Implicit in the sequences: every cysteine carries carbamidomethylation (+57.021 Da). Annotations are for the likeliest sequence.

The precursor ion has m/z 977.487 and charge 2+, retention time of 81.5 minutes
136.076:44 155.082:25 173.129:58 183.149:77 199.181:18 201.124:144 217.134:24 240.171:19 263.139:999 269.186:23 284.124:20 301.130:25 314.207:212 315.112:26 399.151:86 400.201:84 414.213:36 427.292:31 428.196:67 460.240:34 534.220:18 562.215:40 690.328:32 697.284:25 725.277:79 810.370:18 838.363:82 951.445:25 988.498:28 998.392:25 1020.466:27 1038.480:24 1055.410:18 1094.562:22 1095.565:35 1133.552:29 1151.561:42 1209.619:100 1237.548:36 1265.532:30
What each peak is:
y2 +PF	263.139
y6	690.328
b2 +SI	201.124
b3 +L	314.207
b4 +L	427.292
b9	988.498
b10 +Y	1151.561
b10-H2O	1133.552
a2	173.129
int(GP)	155.082
int(PDA)	284.124
int(CGP)	315.112
int(PDAD)	399.151
int(ICGP)	428.196
int(PDADY)	562.215
int(PDADYY)	725.277
Imm-Y	136.076
Leading candidate: SILLPDADYYICGPIPF [90%]
Modifications: only the fixed ones
Theoretical neutral mass: 1952.9594 Da
Cleavages seen: 7 of 16
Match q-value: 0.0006
Protein: Flavohemoprotein (hmp, P39662)
Protein positions: 357-373
Organism: Cupriavidus necator
Measured neutral mass: 1952.959 Da
Termini: one end was not made by the enzyme
Residues the ladder does not order: S1-I2, P5-Y9, C12-I15, P16-F17

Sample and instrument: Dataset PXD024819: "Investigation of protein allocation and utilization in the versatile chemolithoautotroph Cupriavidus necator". The specimen is from Cupriavidus necator H16. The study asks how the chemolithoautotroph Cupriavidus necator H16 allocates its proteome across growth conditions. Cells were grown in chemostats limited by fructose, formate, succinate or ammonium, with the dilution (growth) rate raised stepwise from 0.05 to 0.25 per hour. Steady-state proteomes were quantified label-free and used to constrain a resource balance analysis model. Recorded for this sample: strain: H16 (DSM 428); genome: GCA_000009285.2; material: whole cells; setting: chemostat steady state; medium: minimal medium, ammonium limitation (fructose carbon source); dilution rate: 0.20 per hour. Proteolysis: trypsin. MS/MS on Q Exactive HF, fragmentation by HCD.